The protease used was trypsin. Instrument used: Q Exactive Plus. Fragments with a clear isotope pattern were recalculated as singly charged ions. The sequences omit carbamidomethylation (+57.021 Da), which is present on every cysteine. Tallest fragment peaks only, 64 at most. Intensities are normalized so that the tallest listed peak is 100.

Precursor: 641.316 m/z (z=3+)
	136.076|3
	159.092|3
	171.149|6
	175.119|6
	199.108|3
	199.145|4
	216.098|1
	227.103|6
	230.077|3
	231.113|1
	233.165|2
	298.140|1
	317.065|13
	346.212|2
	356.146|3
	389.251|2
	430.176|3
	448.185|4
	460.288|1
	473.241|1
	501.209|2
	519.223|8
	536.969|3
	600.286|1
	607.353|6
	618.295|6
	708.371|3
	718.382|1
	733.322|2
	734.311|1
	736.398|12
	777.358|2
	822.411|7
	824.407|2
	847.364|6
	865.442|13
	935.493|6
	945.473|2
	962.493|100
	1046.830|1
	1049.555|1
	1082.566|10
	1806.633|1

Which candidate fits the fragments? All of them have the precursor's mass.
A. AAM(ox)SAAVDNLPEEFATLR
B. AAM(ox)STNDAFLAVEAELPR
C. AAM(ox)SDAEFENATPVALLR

Chosen: A (AAM(ox)SAAVDNLPEEFATLR). The counts of b and y ions that match are 12 for A, 1 for B and 1 for C.

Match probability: 0.99
Peak identities:
175.119 y1
199.108 int. PE-CO
227.103 int. PE
230.077 int. DN
356.146 int. PEE
389.251 y3
430.176 b5-H2O
448.185 b5
460.288 y4
473.241 y8-NH3^2+
501.209 b6-H2O
519.223 b6
600.286 b7-H2O
607.353 y5
618.295 b7
718.382 y6-H2O
733.322 b8
736.398 y6
847.364 b9
865.442 y7
945.473 y8-NH3
962.493 y8